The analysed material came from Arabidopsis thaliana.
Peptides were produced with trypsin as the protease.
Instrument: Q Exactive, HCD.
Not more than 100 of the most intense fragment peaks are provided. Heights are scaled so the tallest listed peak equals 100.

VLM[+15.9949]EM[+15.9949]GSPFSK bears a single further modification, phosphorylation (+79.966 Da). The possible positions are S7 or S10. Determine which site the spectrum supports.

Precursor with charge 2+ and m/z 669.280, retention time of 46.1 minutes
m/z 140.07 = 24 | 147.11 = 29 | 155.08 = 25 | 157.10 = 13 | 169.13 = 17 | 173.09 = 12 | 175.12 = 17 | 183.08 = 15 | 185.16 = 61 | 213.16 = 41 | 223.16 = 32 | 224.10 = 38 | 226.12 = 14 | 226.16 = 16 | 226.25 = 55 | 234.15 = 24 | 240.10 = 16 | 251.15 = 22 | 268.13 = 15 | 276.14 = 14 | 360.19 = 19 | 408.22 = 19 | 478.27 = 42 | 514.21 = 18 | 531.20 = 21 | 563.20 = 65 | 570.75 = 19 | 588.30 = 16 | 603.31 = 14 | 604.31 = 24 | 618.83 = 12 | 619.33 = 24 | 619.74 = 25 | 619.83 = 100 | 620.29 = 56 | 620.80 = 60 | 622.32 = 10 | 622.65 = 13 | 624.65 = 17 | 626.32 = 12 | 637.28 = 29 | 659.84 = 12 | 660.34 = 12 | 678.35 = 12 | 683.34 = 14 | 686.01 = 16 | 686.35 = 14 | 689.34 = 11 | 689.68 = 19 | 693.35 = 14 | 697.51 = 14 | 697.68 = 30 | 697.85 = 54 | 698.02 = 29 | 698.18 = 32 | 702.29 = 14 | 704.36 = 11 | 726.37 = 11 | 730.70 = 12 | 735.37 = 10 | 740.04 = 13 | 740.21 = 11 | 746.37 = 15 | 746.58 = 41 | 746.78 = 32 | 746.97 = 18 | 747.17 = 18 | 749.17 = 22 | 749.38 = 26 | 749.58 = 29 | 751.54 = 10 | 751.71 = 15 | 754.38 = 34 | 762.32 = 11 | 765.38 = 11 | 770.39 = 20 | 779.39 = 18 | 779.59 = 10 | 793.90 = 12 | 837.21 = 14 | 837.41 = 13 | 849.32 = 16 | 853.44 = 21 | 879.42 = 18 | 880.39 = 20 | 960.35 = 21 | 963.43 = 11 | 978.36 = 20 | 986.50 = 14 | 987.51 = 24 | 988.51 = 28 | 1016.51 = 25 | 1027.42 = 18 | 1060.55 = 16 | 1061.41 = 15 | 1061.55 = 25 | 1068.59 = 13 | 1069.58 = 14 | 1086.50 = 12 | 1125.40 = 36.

The location is S7: VLM[+15.9949]EM[+15.9949]GS[+79.9663]PFSK. A modification at S7 accounts for y2 at 234.15 and y4 at 478.27, whereas one at S10 does not.

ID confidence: secure, 99%
Peaks accounted for:
* 147.11 = y1
* 185.16 = a2
* 213.16 = b2
* 234.15 = y2
* 360.19 = b3
* 478.27 = y4
* 514.21 = y9-H3PO4++
* 531.20 = y9-CH4SO++
* 563.20 = y9++
* 570.75 = y10-H3PO4++
* 604.31 = y6-H3PO4
* 619.74 = y10++
* 620.29 = p-H3PO4++
* 637.28 = p-CH4SO++
* 702.29 = y6
* 762.32 = b7-H3PO4
* 849.32 = y7
* 880.39 = y8-H3PO4
* 960.35 = y8-H2O
* 978.36 = y8
* 1027.42 = y9-H3PO4
* 1125.40 = y9